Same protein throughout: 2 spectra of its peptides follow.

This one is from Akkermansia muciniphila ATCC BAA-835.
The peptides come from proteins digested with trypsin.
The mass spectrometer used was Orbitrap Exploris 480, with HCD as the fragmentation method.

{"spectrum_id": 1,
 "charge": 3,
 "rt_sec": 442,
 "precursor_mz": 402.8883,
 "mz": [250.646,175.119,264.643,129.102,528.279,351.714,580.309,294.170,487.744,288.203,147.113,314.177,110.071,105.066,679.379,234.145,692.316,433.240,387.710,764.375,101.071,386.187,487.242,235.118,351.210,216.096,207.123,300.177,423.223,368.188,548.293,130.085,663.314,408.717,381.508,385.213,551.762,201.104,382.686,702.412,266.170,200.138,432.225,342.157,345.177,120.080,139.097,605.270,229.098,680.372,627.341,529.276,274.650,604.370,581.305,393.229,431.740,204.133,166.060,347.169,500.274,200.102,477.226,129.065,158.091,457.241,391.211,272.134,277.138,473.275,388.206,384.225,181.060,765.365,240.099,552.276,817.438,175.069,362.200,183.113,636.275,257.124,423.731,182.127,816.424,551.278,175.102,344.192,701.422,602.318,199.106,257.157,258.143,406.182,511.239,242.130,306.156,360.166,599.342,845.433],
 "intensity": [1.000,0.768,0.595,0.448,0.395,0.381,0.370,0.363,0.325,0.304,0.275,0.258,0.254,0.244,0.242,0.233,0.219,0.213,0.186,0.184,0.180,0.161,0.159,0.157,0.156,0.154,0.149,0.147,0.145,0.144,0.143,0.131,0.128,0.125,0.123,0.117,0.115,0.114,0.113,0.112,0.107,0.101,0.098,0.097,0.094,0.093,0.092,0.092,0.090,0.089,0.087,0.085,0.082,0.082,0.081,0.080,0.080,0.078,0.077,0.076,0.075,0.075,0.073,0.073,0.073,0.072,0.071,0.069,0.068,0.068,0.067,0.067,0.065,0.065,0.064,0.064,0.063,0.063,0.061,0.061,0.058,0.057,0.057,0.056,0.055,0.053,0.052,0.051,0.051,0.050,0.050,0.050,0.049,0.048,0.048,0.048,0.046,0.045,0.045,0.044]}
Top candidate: RHPHVFAQSK
Match confidence: high, 99%
Peak labels: 101.071 [immonium Q], 110.071 [immonium H], 120.080 [immonium F], 129.102 [y1-H2O], 130.085 [y1-NH3], 147.113 [y1], 234.145 [y2], 264.643 [b4 2+], 266.170 [a2], 277.138 [b2-NH3], 294.170 [b2], 314.177 [b5 2+], 344.192 [y3-H2O], 345.177 [y3-NH3], 347.169 [int FAQ], 362.200 [y3], 387.710 [b6 2+], 408.717 [y7 2+], 423.223 [b7 2+], 433.240 [y4], 457.241 [y8 2+], 528.279 [b4], 580.309 [y5], 627.341 [b5], 679.379 [y6], 816.424 [y7]

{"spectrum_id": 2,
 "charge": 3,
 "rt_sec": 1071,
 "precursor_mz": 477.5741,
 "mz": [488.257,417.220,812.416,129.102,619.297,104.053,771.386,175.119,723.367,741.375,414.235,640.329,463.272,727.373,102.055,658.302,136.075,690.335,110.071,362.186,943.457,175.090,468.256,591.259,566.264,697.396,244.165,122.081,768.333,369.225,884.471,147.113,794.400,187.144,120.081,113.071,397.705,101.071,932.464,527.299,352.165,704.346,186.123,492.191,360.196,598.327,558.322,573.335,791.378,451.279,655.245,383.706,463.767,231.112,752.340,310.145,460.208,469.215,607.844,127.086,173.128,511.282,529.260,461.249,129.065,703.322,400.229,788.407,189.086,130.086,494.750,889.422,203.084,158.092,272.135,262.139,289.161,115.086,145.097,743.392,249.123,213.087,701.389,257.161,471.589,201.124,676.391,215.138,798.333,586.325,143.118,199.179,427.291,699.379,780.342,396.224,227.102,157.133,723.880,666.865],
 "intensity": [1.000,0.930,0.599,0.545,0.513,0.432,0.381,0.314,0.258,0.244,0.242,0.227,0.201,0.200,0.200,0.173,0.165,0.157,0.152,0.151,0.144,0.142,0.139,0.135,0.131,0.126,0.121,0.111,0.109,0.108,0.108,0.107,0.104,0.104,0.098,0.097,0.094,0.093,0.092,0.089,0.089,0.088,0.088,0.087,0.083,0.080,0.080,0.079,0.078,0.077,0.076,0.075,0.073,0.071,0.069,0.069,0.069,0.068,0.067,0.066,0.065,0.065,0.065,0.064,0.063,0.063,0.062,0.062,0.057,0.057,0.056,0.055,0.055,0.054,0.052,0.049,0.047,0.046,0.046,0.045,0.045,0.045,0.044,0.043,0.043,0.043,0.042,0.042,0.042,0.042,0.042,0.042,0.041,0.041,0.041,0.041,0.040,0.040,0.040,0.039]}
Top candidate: KGIDPETAMAGANR
Match confidence: high, 99%
Peak labels: 101.071 [int AG-CO], 102.055 [immonium E], 104.053 [immonium M], 129.065 [int AG], 158.092 [y1-NH3], 175.090 [int AM-CO], 175.119 [y1], 186.123 [b2], 203.084 [int AM], 213.087 [int DP], 227.102 [int PE], 272.135 [y2-NH3], 289.161 [y2], 360.196 [y3], 362.186 [b7-H2O 2+], 396.224 [b4-H2O], 397.705 [b8-H2O 2+], 414.235 [b4], 417.220 [y4], 488.257 [y5], 511.282 [b5], 619.297 [y6], 640.329 [b6], 690.335 [y7], 723.367 [b7-H2O], 741.375 [b7], 791.378 [y8], 794.400 [b8-H2O], 812.416 [b8], 943.457 [b9]

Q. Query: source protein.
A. MazG family protein (Amuc_0571, B2UPD1).

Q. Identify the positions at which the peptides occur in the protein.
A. RHPHVFAQSK (106-115), KGIDPETAMAGANR (217-230).

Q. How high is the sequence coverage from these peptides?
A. 24 of 269 residues; coverage 9%.